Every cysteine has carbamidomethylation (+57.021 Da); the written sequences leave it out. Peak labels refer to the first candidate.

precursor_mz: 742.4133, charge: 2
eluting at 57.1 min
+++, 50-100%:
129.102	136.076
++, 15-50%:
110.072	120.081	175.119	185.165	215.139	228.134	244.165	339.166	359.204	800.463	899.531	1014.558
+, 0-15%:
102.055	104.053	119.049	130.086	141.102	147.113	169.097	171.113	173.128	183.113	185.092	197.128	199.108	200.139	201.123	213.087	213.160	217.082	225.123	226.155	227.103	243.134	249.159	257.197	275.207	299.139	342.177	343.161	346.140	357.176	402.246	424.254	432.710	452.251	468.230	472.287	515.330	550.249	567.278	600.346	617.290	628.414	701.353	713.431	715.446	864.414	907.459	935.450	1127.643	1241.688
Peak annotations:
* 175.119 = y_1+
* 359.204 = y_3+
* 472.287 = y_4+
* 600.346 = y_5+
* 713.431 = y_6+
* 800.463 = y_7+
* 899.531 = y_8+
* 1014.558 = y_9+
* 1127.643 = y_10+
* 1241.688 = y_11+
* 243.134 = b_2+
* 357.176 = b_3+
* 342.177 = y_3-NH3+
* 225.123 = b_2-H2O+
* 339.166 = b_3-H2O+
* 452.251 = b_4-H2O+
* 567.278 = b_5-H2O+
* 102.055 = a_1+
* 215.139 = a_2+
* 343.161 = internal-NLD
Matches:
#1 ELNLDVSIQLPSR | 50%
#2 ELNLDVSLQLPSR | 50%
The I/L forms fit the peaks equally well.
Neutral mass: 1482.812 Da

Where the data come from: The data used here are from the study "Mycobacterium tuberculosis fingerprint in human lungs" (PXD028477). Organisms in this study: Homo sapiens and Mycobacterium tuberculosis H37Rv. Experimental condition: material: exhaled breath condensate; extract: total protein, trypsin digest. The peptides result from digestion with trypsin. Acquisition was done on Q Exactive HF-X.